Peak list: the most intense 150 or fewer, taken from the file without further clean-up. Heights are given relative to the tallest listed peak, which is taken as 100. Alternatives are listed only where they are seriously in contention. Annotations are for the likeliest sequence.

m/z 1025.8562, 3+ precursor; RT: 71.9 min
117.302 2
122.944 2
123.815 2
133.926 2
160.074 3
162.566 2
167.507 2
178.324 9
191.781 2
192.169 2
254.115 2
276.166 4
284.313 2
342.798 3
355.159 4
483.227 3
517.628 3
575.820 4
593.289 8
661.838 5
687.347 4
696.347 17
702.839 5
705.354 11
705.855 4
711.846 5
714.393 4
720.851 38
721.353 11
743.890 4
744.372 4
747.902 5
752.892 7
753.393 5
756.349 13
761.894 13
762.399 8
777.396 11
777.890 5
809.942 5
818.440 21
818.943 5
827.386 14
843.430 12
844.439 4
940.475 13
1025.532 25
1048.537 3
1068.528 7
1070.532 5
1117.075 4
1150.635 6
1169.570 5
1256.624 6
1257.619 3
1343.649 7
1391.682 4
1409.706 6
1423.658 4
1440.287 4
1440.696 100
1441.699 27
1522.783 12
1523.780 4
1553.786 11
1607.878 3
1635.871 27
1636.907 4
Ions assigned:
276.166 → y2 +TR
593.289 → y5 +STE
756.349 → y6 +Y
827.386 → y7 +A
1068.528 → y9 +QL
1169.570 → y10 +T
1256.624 → y11 +S
1343.649 → y12 +S
1440.696 → y13 +P
720.851 → y13²⁺
1553.786 → y14 +L
777.396 → y14²⁺
1117.075 → y21²⁺
714.393 → b7
843.430 → b8 +E
940.475 → b9 +P
1150.635 → b11 +PL
575.820 → b11²⁺
661.838 → b13²⁺ +GD
1409.706 → b14 +S
705.354 → b14²⁺
1522.783 → b15 +I
761.894 → b15²⁺
1635.871 → b16 +L
818.440 → b16²⁺
1423.658 → y13-NH3
711.846 → y13-H2O²⁺
1391.682 → b14-H2O
696.347 → b14-H2O²⁺
752.892 → b15-H2O²⁺
809.942 → b16-NH3²⁺
1607.878 → a16
705.855 → b14²⁺ 13C
721.353 → y13²⁺ 13C
753.393 → b15-H2O²⁺ 13C
762.399 → b15²⁺ 13C
818.943 → b16²⁺ 13C
844.439 → b8 13C
1257.619 → y11 13C
1441.699 → y13 13C
1523.780 → b15 13C
Plausible peptides: {"GNATTLREPPLGDSILPSSTQLAYSTETR": "99%"}
Modified residues: none | Precursor mass error: -1.7 ppm | Bond coverage: 16 of 28 | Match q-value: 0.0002 | Protein match: BY PROTMAP: gi|342321663|gb|EGU13595.1| Drp1p [Rhodotorula glutinis ATCC 204091] (FGENESH: predicted gene_3.647, A0A0K3CCS1) | Position in protein: 24-52 | Neutral mass: 3074.547 Da | Order not fixed by the main ion series: G1-R7, P10-L11, G12-D13, Q21-L22, S25-E27, T28-R29

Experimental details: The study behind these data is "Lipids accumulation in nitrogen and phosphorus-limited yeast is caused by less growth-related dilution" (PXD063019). Species listed for the study: Yarrowia lipolytica and Rhodotorula toruloides. The sample: strain: IFO0880; material: cells; method: label-free data-dependent acquisition, Orbitrap Fusion Lumos. Peptides were generated by digestion with trypsin. Spectra were acquired by HCD fragmentation.